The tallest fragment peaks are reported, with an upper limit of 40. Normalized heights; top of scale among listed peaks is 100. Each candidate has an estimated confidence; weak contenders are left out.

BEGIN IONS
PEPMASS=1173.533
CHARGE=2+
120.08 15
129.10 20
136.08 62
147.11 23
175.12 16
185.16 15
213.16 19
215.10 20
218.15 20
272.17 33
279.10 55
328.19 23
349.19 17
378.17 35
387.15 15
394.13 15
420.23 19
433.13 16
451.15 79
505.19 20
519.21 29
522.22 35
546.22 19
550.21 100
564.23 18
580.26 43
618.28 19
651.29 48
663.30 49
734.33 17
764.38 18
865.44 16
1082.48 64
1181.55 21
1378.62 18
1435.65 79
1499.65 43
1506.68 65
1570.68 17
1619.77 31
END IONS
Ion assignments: 550.21 b5; 1435.65 y15-CH4SO; 451.15 b4; 1506.68 y16-CH4SO; 1082.48 y10; 136.08 Y immonium; 279.10 DY internal; 663.30 b6; 651.29 y6; 580.26 y5; 1499.65 y15; 378.17 YDV internal; 1619.77 y17-CH4SO; 147.11 y1; 328.19 DVI internal; 1181.55 y11; 129.10 y1-H2O; 218.15 y2; 215.10 DV internal; 420.23 y4; 213.16 VI internal; 764.38 y7; 1378.62 y14-CH4SO; 1570.68 y16; 349.19 y3; 865.44 y8; 433.13 b4-H2O; 394.13 DYD internal; 185.16 VI-CO internal
Potential peptides:
1. GDYDVIIAGGGM[Oxidation]VGC[Carbamidomethyl]TLAC[Carbamidomethyl]AMAK [99%]
Mods: oxidation on M12, carbamidomethylation on C15 and carbamidomethylation on C19 | Calculated mass: 2345.0524 Da | Explained intensity: 82% | Observed mass: 2345.051 Da

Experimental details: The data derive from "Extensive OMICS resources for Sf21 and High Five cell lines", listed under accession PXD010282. The study covers Spodoptera frugiperda and Trichoplusia ni. Recorded for this sample: strain: Sf21; material: cells; extract: tryptic peptides, high pH reversed-phase prefractionated; method: MaxQuant Andromeda peak list, HCD FTMS. Proteins were digested with trypsin. The software merged each recognised isotope cluster into one peak at charge 1.